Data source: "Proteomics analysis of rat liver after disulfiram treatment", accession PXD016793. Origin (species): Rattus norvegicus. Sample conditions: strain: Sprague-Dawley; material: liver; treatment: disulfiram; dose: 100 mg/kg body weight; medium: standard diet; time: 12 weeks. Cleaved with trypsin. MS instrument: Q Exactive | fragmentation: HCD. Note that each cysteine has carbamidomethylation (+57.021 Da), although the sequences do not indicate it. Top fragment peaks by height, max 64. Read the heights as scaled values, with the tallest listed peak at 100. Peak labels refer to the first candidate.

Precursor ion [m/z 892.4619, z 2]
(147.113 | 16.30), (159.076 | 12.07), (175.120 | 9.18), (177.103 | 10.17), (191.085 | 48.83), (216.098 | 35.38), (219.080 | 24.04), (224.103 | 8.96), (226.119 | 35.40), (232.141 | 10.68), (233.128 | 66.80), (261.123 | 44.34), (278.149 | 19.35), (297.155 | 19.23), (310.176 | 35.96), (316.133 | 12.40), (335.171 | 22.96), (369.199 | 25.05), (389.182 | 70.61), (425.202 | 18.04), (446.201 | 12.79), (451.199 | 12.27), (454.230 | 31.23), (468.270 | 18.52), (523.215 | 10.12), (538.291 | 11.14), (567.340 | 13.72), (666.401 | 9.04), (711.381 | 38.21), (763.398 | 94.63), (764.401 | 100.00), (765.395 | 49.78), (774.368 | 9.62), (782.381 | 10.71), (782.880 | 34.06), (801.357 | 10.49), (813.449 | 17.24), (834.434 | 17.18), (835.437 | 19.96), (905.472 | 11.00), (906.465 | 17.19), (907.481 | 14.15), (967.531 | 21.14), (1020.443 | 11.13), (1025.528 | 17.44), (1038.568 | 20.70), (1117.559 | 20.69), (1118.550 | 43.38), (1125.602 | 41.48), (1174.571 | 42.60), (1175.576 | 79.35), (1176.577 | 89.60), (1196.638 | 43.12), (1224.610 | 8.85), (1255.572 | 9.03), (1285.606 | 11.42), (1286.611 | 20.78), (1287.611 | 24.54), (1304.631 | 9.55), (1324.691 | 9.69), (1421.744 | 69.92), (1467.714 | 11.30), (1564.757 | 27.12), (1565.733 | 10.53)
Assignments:
159.076 → b2
175.120 → y1
216.098 → b3
232.141 → y2
297.155 → int PQA
369.199 → y3
468.270 → y4
567.340 → y5
666.401 → y6
711.381 → y14^2+
967.531 → y9
1038.568 → y10
1125.602 → y11
1196.638 → y12
1324.691 → y13
1421.744 → y14
Interpretation: SAGFPQASASDVVVVHGR
Est. probability: 0.99
Molecular formula: C77H122N24O25
Theoretical neutral mass: 1782.9013 Da
Precursor mass error: +4.5 ppm
Intensity explained: 23%
Cleavages seen: 14 of 17
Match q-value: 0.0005
Precursor neutral mass: 1782.909 Da
Stretches of unproven order: S1-A2, S10-V12